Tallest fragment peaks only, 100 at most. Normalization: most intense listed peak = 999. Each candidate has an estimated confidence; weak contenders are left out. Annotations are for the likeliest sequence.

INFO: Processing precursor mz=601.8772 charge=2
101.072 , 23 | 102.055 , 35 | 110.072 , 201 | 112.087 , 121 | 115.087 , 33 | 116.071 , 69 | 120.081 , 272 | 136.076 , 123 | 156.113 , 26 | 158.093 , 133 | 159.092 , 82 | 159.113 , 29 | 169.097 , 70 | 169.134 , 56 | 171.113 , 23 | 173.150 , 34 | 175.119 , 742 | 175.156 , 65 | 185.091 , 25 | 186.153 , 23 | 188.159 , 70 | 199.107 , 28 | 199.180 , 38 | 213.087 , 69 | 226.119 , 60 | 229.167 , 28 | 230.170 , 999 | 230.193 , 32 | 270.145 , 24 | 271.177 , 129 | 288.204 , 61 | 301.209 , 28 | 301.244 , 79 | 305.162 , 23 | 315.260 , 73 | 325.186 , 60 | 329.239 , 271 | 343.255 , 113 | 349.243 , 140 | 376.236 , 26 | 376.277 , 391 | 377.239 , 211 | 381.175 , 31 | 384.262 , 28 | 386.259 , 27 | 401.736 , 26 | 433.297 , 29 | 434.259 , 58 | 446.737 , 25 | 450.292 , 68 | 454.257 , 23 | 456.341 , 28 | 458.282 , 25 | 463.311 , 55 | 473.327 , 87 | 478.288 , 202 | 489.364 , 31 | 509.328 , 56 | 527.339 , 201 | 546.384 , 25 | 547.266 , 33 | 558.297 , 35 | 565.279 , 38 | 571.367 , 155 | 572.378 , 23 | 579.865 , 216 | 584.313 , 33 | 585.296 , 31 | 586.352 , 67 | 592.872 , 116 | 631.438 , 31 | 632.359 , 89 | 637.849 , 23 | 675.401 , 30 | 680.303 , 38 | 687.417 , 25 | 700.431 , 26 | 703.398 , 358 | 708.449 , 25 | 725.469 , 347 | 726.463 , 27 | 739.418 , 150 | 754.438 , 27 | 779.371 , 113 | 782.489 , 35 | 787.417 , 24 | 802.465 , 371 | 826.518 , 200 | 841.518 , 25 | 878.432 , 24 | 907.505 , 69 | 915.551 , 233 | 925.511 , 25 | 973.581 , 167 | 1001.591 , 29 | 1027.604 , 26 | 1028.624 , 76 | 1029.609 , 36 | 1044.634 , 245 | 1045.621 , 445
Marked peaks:
* 175.119 = y1 +R
* 288.204 = y2 +L
* 725.469 = y7
* 826.518 = y8 +T
* 377.239 = b1 +(tmt)-F
* 478.288 = b2 +T
* 632.359 = b4 +PG
* 703.398 = b5 +A
* 802.465 = b6 +V
* 915.551 = b7 +L
* 1028.624 = b8 +L
* 158.093 = y1-NH3
* 271.177 = y2-NH3
* 384.262 = y3-NH3
* 708.449 = y7-NH3
* 349.243 = a1
* 450.292 = a2
* 675.401 = a5
* 592.872 = prec-H2O²⁺
* 226.119 = int. PGA
* 325.186 = int. PGAV
* 112.087 = immonium R-NH3
* 120.081 = immonium F
* 230.170 = cleaved tag
Best hit: (tmt)-FTPGAVLLR
Est. probability: 99%
Modified residues: a TMT 6/10/11-plex tag on the N-terminus | Theoretical neutral mass: 1201.7386 Da | Error: +1.0 ppm | Share of listed intensity explained: 49% | Backbone bonds with an ion: 7 of 8 | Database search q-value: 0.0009 | Species: Mus musculus | Residues whose order the peaks leave open: P3-G4

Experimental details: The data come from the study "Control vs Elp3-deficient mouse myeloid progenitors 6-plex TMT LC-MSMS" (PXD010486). Sample origin: Mus musculus. Cleavage enzyme: trypsin. Acquired on Q Exactive.